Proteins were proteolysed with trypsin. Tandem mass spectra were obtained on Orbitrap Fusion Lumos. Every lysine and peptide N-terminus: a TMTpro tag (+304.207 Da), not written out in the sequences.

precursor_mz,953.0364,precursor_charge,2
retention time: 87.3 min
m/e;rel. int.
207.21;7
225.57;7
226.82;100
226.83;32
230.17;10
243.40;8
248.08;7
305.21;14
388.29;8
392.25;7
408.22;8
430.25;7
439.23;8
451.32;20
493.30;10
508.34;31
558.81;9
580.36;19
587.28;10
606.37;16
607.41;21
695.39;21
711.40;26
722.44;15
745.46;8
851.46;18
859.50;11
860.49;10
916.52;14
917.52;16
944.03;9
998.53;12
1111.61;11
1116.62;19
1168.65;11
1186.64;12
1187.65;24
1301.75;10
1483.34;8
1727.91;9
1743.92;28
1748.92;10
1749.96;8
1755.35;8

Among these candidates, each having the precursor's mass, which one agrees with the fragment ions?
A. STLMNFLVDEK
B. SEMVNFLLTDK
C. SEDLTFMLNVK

A, namely STLMNFLVDEK. Totals of matched b and y ions: 10 for A, 2 for B and 2 for C.

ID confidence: very strong
Peak annotations: tag ion = 305.21; b_1 = 392.25; y_1 = 451.32; b_2 = 493.30; y_2 = 580.36; b_3 = 606.37; y_3 = 695.39; b_5 = 851.46; prec-18^2+ = 944.03; b_6 = 998.53; b_7 = 1111.61; y_7 = 1168.65